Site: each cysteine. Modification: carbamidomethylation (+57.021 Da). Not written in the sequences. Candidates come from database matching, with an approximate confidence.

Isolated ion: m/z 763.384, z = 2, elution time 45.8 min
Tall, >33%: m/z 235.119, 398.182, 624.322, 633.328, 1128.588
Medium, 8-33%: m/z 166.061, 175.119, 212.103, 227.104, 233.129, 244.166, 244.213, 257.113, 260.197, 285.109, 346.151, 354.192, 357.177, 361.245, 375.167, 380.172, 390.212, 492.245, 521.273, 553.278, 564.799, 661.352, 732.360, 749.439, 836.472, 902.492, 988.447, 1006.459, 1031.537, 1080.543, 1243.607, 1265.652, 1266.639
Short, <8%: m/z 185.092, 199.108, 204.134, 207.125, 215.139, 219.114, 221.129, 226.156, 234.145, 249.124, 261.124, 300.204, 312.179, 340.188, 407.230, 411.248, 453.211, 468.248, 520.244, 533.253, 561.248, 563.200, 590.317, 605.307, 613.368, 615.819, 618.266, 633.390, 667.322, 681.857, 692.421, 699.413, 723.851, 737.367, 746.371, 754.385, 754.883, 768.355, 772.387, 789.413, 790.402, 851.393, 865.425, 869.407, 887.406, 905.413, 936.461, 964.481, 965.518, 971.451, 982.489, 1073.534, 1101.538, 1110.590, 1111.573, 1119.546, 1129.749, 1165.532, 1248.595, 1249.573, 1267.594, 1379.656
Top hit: YPHPELQANDTIK (prob. 0.99)
Calculated mass: 1524.7573 Da
Share of listed intensity explained: 55%
Backbone bonds with an ion: 11 of 12
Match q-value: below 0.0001
Observed mass: 1524.753 Da
Order not fixed by the main ion series: N9-D10
Peaks accounted for: {"1128.59": "y10", "633.33": "y11^2+", "398.18": "b3", "235.12": "PH internal", "624.32": "y11-H2O^2+", "564.80": "y10^2+", "380.17": "b3-H2O", "1031.54": "y9", "1265.65": "y11", "260.20": "y2", "902.49": "y8", "361.25": "y3", "661.35": "y6", "227.10": "PE internal", "233.13": "a2", "590.32": "y5", "681.86": "y12^2+", "865.43": "b7", "1165.53": "b10", "1111.57": "y10-NH3", "936.46": "b8", "789.41": "y7", "261.12": "b2", "207.13": "PH-CO internal", "468.25": "PELQ internal", "754.88": "parent-NH3^2+", "754.39": "parent-H2O^2+", "340.19": "PEL internal", "1110.59": "y10-H2O", "199.11": "PE-CO internal", "772.39": "y7-NH3", "737.37": "b6", "215.14": "TI internal", "1379.66": "b12"}

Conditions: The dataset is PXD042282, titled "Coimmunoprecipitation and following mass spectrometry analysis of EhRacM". The sample was taken from Entamoeba histolytica HM-1:IMSS. Recorded for this sample: strain: HM-1:IMSS; material: trophozoites; genotype: HA-EhRacM overexpression; treatment: DSP crosslinking; medium: BIS medium; extract: anti-HA co-immunoprecipitation eluate. The peptides come from proteins digested with trypsin. Data acquired on Orbitrap Fusion Lumos.